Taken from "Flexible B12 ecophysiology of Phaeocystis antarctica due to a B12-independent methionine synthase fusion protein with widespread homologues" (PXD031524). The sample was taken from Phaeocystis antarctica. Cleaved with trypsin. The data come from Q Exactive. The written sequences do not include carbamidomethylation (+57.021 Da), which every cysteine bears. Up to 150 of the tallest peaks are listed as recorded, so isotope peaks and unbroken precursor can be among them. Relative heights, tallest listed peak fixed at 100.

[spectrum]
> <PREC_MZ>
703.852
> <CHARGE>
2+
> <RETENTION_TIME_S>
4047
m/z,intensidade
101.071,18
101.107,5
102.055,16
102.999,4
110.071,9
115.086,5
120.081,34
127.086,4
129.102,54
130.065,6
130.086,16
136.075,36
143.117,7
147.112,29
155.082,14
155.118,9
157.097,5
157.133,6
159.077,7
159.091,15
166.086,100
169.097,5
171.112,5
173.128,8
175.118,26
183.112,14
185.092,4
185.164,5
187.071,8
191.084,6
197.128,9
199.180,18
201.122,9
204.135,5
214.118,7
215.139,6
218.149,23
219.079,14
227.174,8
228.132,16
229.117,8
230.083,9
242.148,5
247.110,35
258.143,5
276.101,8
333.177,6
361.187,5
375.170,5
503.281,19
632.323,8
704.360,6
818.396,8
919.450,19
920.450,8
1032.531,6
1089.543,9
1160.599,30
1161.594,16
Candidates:
- VM[+15.9949]AGLTWEGLDAK (99%)
Intensity explained: 44% | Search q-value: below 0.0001 | From protein: peptidylprolyl isomerase (PANT1444_LOCUS20519, A0A7S0I4M1) | Measured neutral mass: 1405.689 Da | Order not shown by the fragments: V1-M2, A3-G4, G9-L10
Peak labels: Imm-K at 101.11, Imm-E at 102.06, y1-18 at 129.10, y1-17 at 130.09, y1 at 147.11, Imm-W at 159.09, b2-64 at 183.11, y2-17 at 201.12, y2 at 218.15, int(AGL) at 242.15, b2 at 247.11, int(M[+15.9949]AG) at 276.10, y3 at 333.18, b4 at 375.17, y5 at 503.28, y6 at 632.32, y7 at 818.40, y8 at 919.45, y8 isotope at 920.45, y9 at 1032.53, y11 at 1160.60, y11 isotope at 1161.59